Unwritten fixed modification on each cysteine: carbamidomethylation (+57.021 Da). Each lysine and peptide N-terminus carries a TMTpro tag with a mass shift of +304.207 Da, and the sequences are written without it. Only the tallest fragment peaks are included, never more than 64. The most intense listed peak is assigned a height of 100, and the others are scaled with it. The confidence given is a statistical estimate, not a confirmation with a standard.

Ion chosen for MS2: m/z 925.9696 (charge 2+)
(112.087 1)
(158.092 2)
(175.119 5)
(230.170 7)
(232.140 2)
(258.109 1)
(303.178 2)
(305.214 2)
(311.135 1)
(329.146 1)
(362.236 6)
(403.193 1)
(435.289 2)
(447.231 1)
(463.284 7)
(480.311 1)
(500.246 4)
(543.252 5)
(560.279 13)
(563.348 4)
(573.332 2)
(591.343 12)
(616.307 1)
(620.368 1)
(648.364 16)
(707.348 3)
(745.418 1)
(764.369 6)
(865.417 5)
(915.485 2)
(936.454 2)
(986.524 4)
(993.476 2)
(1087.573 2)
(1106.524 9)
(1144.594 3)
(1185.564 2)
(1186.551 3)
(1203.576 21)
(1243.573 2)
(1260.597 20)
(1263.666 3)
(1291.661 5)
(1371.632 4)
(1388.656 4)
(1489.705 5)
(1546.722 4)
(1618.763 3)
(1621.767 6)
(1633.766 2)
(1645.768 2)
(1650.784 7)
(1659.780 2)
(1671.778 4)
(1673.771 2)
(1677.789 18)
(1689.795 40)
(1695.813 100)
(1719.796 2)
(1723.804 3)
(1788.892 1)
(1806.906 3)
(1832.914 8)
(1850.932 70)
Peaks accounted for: 112.087 R-NH3 immonium | 158.092 y1-NH3 | 175.119 y1 | 232.140 y2 | 258.109 int. P(+15.99)GS | 303.178 y3 | 305.214 tag ion | 329.146 int. P(+15.99)GSA | 362.236 b1 | 435.289 a2 | 447.231 y5 | 463.284 b2 | 543.252 y6-NH3 | 560.279 y6 | 563.348 a3 | 573.332 b3-H2O | 591.343 b3 | 620.368 a4 | 648.364 b4 | 707.348 y7 | 745.418 b5 | 764.369 y8 | 865.417 y9 | 915.485 b7 | 936.454 y10 | 986.524 b8 | 993.476 y11 | 1087.573 b9 | 1106.524 y12 | 1144.594 b10 | 1185.564 y13-H2O | 1186.551 y13-NH3 | 1203.576 y13 | 1243.573 y14-NH3 | 1260.597 y14 | 1263.666 a11 | 1291.661 b11 | 1371.632 y15-NH3 | 1388.656 y15 | 1489.705 y16 | 1659.780 b16-NH3 | 1850.932 p
Ranking:
#1 GTQGPP(+15.99)GATGFP(+15.99)GSAGR, 0.90
PTMs: oxidation on P6 and oxidation on P12
Calculated mass: 1849.9243 Da
Bonds covered: 15 of 16
Residues the ladder does not order: G13-S14

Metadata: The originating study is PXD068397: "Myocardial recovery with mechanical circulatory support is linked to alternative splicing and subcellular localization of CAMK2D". Origin (species): Homo sapiens. Digestion of the proteins employed trypsin. The experiment used Q Exactive HF-X as its mass spectrometer. Charge deconvolution was applied to those fragments whose charge was readable.